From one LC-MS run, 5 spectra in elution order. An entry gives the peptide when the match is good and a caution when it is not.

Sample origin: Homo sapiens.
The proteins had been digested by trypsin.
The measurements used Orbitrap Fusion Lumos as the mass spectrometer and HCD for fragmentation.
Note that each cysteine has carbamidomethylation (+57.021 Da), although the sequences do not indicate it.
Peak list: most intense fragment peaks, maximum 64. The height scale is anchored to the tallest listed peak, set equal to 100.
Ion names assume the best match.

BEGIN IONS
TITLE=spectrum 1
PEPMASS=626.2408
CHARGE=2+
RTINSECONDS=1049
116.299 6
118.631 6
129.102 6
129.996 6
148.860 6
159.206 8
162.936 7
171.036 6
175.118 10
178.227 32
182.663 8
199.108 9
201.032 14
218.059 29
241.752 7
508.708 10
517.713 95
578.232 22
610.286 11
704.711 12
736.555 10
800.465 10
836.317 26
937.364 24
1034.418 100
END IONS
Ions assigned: y1+ = 175.118, y5+ = 578.232, y7+ = 836.317, y8+ = 937.364, y9+ = 1034.418, y9++ = 517.713, b2+ = 218.059, y9-H2O++ = 508.708, internal PT = 199.108
Putative IDs:
1. GCPTEEGCGER: very likely, 90%

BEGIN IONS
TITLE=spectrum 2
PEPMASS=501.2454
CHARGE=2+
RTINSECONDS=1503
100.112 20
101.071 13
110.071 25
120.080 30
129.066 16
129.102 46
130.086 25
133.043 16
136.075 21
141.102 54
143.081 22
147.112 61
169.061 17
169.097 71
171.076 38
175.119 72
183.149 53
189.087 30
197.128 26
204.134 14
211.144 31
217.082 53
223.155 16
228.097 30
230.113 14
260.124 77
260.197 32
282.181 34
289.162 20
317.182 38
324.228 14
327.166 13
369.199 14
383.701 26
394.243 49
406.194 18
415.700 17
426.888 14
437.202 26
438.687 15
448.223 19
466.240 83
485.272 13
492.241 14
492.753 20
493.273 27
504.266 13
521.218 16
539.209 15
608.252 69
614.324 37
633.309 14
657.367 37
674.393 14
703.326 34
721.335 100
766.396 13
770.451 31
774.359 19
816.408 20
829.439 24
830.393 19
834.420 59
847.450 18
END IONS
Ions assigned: y1+ = 175.119, y2+ = 289.162, y5+ = 614.324, y6+ = 774.359, a1+ = 101.071, parent-H2O++ = 492.241, Imm-C(cam) = 133.043
Putative IDs:
1. QVCPLDNR: likely, 65%

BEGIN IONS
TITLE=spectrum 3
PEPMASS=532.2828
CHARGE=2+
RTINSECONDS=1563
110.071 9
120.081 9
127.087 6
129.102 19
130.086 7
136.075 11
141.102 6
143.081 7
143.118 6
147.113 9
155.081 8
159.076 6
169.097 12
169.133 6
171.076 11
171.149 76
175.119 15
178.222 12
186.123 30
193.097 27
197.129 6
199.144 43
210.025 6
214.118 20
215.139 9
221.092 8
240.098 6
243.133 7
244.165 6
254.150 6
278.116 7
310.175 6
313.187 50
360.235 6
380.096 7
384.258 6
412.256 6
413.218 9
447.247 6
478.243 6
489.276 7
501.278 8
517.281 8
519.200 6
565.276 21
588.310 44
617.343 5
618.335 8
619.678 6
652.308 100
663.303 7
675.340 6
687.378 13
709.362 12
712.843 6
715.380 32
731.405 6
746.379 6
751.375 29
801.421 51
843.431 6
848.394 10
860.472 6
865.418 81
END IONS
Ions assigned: y1+ = 175.119, y4+ = 478.243, y5+ = 565.276, y6+ = 652.308, y7+ = 751.375, y8+ = 865.418, b2+ = 199.144, b3+ = 313.187, b4+ = 412.256, y5-CH4SO+ = 501.278, y6-CH4SO+ = 588.310, y7-CH4SO+ = 687.378, y8-CH4SO+ = 801.421, y8-NH3+ = 848.394, a2+ = 171.149, a4+ = 384.258, internal VN-CO = 186.123, internal VN = 214.118
Putative IDs:
1. VVNVSSVM[Oxidation]GR: near certain, 99%

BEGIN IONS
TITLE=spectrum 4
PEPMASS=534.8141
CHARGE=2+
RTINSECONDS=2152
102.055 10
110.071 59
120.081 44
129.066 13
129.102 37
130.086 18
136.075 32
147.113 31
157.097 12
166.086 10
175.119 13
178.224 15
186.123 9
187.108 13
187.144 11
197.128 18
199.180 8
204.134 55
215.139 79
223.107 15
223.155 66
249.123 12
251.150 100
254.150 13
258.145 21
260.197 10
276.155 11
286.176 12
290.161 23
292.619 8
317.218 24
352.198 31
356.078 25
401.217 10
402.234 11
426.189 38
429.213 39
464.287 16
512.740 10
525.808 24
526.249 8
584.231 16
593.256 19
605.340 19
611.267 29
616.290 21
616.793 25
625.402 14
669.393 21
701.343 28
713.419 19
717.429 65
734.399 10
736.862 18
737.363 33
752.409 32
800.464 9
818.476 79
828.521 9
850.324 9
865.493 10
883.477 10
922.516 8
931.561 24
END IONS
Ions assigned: no ion series assigned
Putative IDs: unassigned

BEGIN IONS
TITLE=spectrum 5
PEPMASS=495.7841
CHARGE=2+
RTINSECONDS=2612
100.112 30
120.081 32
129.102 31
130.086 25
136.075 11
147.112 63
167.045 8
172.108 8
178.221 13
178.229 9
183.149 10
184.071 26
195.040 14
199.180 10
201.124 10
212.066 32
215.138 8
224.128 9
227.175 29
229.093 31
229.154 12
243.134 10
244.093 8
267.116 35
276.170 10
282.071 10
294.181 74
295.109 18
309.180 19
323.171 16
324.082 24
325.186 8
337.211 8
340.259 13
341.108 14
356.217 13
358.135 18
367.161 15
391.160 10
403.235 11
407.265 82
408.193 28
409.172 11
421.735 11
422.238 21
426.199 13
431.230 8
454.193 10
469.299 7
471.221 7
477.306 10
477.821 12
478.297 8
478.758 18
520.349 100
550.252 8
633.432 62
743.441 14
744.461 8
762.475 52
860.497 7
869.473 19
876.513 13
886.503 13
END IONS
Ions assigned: y1+ = 147.112, y2+ = 294.181, y3+ = 407.265, y4+ = 520.349, y5+ = 633.432, y6+ = 762.475, y7+ = 876.513, b2+ = 229.093, b3+ = 358.135, b4+ = 471.221, y1-H2O+ = 129.102, y1-NH3+ = 130.086, y2-H2O+ = 276.170, y6-H2O+ = 744.461, b2-NH3+ = 212.066, b3-NH3+ = 341.108, b4-NH3+ = 454.193, internal II-CO = 199.180, internal EI-CO = 215.138, internal II = 227.175, internal EI = 243.134, internal NE = 244.093, internal IIL = 340.259, internal EII = 356.217, internal EIIL = 469.299, Imm-F = 120.081
Putative IDs:
1. NNEIILFK: near certain, 99%